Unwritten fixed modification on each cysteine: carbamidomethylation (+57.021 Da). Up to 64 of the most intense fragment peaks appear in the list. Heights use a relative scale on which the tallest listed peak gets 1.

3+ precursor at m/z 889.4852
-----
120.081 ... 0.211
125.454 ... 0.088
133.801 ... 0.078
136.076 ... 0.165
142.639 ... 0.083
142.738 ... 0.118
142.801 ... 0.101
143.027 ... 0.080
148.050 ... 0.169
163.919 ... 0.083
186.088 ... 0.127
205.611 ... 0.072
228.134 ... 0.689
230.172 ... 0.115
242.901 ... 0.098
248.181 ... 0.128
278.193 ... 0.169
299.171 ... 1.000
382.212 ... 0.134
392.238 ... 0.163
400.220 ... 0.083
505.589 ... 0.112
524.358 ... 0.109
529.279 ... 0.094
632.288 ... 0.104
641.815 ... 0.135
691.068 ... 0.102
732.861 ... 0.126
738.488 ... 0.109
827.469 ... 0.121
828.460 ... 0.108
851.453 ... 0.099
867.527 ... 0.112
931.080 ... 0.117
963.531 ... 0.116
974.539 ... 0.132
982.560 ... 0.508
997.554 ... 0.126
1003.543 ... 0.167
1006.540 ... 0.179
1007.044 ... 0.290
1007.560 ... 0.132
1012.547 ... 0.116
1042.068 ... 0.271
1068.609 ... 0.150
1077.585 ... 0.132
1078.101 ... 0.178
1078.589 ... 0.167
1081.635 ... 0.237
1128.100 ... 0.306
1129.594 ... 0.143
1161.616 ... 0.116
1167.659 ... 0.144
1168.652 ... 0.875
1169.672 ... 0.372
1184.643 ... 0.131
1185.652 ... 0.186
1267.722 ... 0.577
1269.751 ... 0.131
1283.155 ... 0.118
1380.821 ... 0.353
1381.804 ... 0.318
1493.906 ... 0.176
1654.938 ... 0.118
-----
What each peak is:
278.193: y2 +PR(+6)
392.238: y3 +N
524.358: y4 +K(+4)
738.488: y6 +TI
867.527: y7 +E
982.560: y8 +D
1081.635: y9 +V
1168.652: y10 +S
1267.722: y11 +V
1380.821: y12 +I
1493.906: y13 +L
827.469: y14²⁺ +C
1006.540: y18²⁺
1042.068: y19²⁺ +A
1077.585: y20²⁺ +A
1128.100: y21²⁺ +T
1184.643: y22²⁺ +L
228.134: b2 +IN
299.171: b3 +A
997.554: y18-H2O²⁺
1129.594: b22-NH3²⁺
186.088: internal NA
400.220: internal NALT
1007.044: y18²⁺ M+1
Putative peptide: INALTAASEAACLIVSVDETIK(+4)NPR(+6)
Chance of being right: 0.99
Modifications: a SILAC label on K22 and a heavy SILAC label on R25
Backbone bonds with an ion: 18 of 24
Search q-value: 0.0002
From protein: T-complex protein 1 subunit eta (CCT7, Q99832)
Residues: 500-524
Protein's organism: Homo sapiens
Measured neutral mass: 2665.434 Da

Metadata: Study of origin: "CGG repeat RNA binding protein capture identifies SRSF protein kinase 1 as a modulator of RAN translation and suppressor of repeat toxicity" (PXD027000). The sample under study is from Homo sapiens. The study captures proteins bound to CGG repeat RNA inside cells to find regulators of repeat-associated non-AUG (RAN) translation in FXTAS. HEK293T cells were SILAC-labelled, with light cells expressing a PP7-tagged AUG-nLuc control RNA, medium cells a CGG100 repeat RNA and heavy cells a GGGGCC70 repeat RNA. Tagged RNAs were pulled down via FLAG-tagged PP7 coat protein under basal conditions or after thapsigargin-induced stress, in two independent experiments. Triplex SILAC HEK293T, PP7-tagged RNA baits captured with PCP-3xFLAG on M2 FLAG beads; on-bead DTT reduction and trypsin digestion; 50 cm PepMap C18 nano-LC, 180 min gradient; Orbitrap Fusion. The sample: strain: HEK293T; material: cells; extract: FLAG pull-down of PP7-tagged RNA. Digestion of the proteins employed trypsin. Mass spectrometer: Orbitrap Fusion. Fragmentation method: HCD.